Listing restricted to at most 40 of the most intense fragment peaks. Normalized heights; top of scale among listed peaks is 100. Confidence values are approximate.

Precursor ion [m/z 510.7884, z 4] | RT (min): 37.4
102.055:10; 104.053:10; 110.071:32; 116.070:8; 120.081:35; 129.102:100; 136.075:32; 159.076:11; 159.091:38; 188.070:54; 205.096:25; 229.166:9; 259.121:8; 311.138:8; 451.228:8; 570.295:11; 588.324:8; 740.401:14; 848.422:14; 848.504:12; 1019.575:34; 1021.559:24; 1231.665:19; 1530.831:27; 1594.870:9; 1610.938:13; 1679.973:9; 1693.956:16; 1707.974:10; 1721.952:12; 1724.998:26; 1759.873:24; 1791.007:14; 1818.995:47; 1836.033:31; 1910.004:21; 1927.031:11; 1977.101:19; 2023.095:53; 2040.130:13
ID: LKKHNLNPARKYFPQW
Match probability: 90%
Mods: none
Matched intensity: 37%
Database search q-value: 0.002
Order not fixed by the main ion series: K2-N7, P8-F13
Fragment annotation: 1818.995 (b15-NH3), 159.091 (imm(W)), 120.081 (imm(F)), 110.071 (imm(H)), 136.075 (imm(Y)), 1836.033 (b15), 205.096 (y1), 1910.004 (y15-NH3), 2040.130 (precursor), 1610.938 (b13), 848.504 (b7), 1927.031 (y15), 1707.974 (b14), 1679.973 (a14)

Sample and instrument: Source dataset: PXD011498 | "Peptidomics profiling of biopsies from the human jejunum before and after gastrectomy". Sample species: Homo sapiens. Experimental condition: material: jejunum biopsy tissue; extract: peptides, guanidine HCl homogenate, acetonitrile precipitation, HLB solid phase extraction, reduced and alkylated. Take into account that no protease digestion was applied to these peptides. The instrument used was Q Exactive.